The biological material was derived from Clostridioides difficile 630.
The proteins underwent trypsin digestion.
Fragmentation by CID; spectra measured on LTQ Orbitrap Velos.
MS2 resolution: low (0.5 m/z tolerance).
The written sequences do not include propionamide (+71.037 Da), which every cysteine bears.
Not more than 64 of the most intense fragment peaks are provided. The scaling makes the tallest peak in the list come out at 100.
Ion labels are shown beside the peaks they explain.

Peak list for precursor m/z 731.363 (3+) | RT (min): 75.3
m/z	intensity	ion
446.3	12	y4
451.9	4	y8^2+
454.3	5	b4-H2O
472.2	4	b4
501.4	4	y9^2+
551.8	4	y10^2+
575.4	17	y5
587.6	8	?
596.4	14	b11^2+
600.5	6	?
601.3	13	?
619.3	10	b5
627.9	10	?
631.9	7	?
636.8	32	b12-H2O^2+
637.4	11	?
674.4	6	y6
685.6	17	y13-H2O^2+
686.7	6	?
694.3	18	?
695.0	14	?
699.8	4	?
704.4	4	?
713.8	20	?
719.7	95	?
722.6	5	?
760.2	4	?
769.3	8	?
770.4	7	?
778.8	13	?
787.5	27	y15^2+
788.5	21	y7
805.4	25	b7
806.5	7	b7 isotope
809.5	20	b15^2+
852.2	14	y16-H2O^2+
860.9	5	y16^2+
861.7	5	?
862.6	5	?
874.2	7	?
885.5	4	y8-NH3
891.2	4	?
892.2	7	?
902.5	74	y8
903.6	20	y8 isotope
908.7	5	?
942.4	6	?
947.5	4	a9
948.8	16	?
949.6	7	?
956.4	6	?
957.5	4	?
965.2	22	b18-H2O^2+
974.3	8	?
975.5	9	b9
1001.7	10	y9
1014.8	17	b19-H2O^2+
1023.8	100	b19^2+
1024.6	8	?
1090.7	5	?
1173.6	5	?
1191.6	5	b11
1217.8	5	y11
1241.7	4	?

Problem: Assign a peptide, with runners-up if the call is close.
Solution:
* ENEVM(ox)SVGLDTVNNVESLVK (99%)

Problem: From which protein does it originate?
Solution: Aldehyde-alcohol dehydrogenase (adhE_1, A0AB74Q8D4), residues 14 to 33; it is shared, with other genes numbering 3.

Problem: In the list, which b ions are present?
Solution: b4, b5, b7, b9, b11, b15 and b19.